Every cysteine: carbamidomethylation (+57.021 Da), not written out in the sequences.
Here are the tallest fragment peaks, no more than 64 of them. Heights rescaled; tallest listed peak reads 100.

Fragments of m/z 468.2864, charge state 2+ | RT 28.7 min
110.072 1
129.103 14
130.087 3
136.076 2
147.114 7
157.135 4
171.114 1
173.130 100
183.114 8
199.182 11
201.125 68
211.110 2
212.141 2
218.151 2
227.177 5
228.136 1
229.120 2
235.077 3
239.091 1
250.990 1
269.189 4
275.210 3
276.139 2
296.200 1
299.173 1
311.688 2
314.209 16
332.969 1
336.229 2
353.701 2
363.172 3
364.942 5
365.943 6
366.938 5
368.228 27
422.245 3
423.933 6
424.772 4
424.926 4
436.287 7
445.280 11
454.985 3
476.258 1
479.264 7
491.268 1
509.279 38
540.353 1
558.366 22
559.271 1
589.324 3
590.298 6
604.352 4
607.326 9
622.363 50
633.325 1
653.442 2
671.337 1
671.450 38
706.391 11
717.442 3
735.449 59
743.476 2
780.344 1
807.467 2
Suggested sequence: SLLLSM(ox)KK (high)
Precursor mass error: +6.5 ppm | Backbone bonds with an ion: 7 of 7 | Protein: Centrosomal protein of 72 kDa (CEP72, Q9P209) | Order taken from the database: none
Ion assignments: y1 147.114, y2 275.210, y3 422.245, y4 509.279, y5 622.363, y5++ 311.688, y6 735.449, y6++ 368.228, y7++ 424.772, b2 201.125, b3 314.209, y1-H2O 129.103, y1-NH3 130.087, y4-CH4SO 445.280, y4-H2O 491.268, y5-CH4SO 558.366, y5-H2O 604.352, y6-CH4SO 671.450, y6-H2O 717.442, y6-CH4SO++ 336.229, b2-H2O 183.114, b3-H2O 296.200, a2 173.130, precursor-CH4SO++ 436.287, int LL-CO 199.182, int LL 227.177, int SM(ox) 235.077, int M(ox)K 276.139, int SM(ox)K 363.172, int LSM(ox)K 476.258

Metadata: The sample was sourced from Homo sapiens. Digestion of the proteins employed trypsin. Fragmentation type: HCD.